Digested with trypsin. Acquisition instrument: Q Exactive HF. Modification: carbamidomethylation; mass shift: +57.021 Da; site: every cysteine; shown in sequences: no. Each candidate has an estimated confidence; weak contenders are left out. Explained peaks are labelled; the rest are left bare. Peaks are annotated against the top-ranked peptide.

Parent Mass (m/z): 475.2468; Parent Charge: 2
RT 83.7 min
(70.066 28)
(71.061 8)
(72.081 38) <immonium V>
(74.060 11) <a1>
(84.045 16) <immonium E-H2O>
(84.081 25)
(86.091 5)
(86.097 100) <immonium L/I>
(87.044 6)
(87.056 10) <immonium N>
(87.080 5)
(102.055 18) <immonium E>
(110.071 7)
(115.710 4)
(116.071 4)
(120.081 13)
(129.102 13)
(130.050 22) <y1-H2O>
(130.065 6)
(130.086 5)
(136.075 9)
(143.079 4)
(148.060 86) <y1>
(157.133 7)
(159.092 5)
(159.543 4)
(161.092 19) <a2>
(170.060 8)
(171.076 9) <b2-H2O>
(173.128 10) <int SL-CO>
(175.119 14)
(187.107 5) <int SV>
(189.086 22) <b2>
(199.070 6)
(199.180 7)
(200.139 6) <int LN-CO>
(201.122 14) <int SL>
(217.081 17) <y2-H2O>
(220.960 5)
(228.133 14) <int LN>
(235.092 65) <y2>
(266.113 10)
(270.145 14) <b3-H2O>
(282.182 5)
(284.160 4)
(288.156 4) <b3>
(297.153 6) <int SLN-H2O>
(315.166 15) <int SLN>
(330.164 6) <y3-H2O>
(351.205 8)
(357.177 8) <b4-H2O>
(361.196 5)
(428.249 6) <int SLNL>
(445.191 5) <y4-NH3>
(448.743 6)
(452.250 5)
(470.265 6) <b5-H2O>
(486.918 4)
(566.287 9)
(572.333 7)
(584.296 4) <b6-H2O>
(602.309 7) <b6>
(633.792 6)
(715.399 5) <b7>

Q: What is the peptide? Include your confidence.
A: TSVSLNLSE
Match confidence: very strong